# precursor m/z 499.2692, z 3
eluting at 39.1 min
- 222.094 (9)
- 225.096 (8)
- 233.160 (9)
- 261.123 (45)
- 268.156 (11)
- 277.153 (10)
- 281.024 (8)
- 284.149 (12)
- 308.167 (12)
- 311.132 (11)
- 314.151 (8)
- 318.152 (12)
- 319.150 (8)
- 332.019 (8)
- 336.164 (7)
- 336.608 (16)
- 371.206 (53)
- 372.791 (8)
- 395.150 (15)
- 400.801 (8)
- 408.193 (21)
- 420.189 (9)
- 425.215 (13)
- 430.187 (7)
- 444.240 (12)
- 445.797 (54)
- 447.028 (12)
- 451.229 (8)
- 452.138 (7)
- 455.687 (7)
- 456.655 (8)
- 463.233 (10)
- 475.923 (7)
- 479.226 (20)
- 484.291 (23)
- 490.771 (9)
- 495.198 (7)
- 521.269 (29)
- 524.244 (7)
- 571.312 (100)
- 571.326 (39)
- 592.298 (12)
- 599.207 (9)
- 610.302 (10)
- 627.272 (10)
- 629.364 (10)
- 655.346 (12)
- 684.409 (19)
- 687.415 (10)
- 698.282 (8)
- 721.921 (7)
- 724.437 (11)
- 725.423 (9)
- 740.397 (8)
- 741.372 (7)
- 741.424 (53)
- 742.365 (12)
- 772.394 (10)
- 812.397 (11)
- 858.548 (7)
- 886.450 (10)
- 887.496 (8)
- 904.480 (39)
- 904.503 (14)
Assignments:
371.206  y(3)
484.291  y(4)
571.326  y(5)
684.409  y(6)
741.424  y(7)
904.480  y(8)
479.226  b(4)
812.397  b(7)
277.153  y(5)-H2O 2+
444.240  y(8)-NH3 2+
655.346  y(11)-H2O 2+
314.151  b(3)-H2O
408.193  int PYF
425.215  int SLSH
Putative peptide: APYFIYGLSLSHK, 99%
Modified residues: none
Theoretical neutral mass: 1494.7871 Da
Precursor mass error: -0.9 ppm
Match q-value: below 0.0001
Protein: N-acetyl-gamma-glutamyl-phosphate reductase (argC, B8H555)
Protein positions: 172-184
Taxon: Caulobacter vibrioides
Observed mass: 1494.786 Da

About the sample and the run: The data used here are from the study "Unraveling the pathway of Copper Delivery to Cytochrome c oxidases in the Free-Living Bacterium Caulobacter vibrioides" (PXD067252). The sample is from Caulobacter vibrioides NA1000. Conditions of this sample: strain: NA1000; material: whole cells. Cleaved with trypsin. Spectra from timsTOF Pro.